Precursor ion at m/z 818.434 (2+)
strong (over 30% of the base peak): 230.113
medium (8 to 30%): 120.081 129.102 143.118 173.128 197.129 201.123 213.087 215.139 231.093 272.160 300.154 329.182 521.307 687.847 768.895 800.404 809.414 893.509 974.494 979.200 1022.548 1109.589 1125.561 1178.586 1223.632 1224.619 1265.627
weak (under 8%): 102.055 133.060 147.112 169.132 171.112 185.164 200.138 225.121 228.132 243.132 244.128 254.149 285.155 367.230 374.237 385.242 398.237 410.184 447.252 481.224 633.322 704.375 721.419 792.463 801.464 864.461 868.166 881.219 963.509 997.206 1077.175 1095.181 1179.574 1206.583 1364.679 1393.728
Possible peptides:
#1 ELGLNSETATVFNLK	0.99
Formula: C72H118N18O25 | Calculated mass: 1634.8516 Da | Intensity explained: 32% | Backbone bonds with an ion: 11 of 14 | Order not fixed by the main ion series: E1-L2, T10-V11, N13-L14
Fragment assignments: 147.112: y1 | 374.237: y3 | 521.307: y4 | 721.419: y6 | 792.463: y7 | 893.509: y8 | 447.252: y8++ | 1022.548: y9 | 1109.589: y10 | 1223.632: y11 | 1393.728: y13 | 243.132: b2 | 300.154: b3 | 129.102: y1-H2O | 1206.583: y11-NH3 | 225.121: b2-H2O | 102.055: a1 | 215.139: a2 | 272.160: a3 | 809.414: prec-H2O++ | 285.155: internal-GLN | 398.237: internal-LGLN | 120.081: immonium F

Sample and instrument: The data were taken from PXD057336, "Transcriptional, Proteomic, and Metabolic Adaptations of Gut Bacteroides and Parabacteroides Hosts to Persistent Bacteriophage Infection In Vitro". Cleaved with trypsin. Run on Orbitrap Exploris 480, fragmented with HCD.